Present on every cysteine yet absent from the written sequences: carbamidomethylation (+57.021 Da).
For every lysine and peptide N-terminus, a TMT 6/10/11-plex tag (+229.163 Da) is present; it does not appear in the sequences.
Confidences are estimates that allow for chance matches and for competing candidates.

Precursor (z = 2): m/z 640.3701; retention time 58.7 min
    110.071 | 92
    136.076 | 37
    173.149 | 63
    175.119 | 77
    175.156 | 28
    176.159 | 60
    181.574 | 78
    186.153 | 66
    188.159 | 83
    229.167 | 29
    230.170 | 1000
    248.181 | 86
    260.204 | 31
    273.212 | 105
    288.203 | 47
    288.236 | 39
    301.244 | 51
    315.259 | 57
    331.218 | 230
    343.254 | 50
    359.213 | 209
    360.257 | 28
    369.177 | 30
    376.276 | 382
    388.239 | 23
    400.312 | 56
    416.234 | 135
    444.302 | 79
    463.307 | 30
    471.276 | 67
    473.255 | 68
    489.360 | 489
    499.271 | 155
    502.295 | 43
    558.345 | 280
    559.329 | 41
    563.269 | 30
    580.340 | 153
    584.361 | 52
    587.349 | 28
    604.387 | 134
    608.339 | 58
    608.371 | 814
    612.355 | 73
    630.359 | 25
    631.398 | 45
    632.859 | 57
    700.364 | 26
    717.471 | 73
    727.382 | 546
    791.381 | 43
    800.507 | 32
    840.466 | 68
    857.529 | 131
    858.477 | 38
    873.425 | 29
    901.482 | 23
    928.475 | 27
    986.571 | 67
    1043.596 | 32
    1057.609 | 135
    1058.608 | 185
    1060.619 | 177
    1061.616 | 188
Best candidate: EGM(+15.99)IDIK
Probability correct: 99%
Competing matches: nothing close
Mods: oxidation on M3 | Elemental formula: C50[13C]8H100N10[15N]2O17S | Error: -0.2 ppm | Intensity explained: 59% | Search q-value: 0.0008 | Organism: Mus musculus | Precursor neutral mass: 1278.726 Da | Stretches of unproven order: none
Peaks accounted for:
mz,ion
230.170,whole tag
608.371,prec-64^2
727.382,b5-64
489.360,y2
376.276,y1
331.218,a1
359.213,b1
499.271,b3-64
416.234,b2
604.387,y3
857.529,y6-64
612.355,b4-64
717.471,y4
840.466,b6-64
791.381,b5
800.507,y5-64
563.269,b3
388.239,a2

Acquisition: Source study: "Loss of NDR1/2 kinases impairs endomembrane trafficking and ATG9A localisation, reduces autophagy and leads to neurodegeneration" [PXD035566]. Source organism: Mus musculus. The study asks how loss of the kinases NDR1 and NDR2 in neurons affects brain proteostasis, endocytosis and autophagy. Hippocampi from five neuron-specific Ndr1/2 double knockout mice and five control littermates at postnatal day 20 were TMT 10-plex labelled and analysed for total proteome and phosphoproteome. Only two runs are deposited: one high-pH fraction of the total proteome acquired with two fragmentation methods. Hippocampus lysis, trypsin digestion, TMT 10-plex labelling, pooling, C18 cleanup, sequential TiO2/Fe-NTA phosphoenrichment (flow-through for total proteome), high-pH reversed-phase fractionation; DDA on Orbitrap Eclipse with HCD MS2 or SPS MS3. Conditions of this sample: strain: C57BL/6J background; material: hippocampus; time: postnatal day 20; extract: total proteome (phospho-enrichment flow-through), high-pH reversed-phase fraction; tmt mix: 5 control and 5 Ndr1/2 double knockout hippocampi; fraction: high-pH fraction 4. Digestion: trypsin. MS/MS on Orbitrap Eclipse, fragmentation by HCD.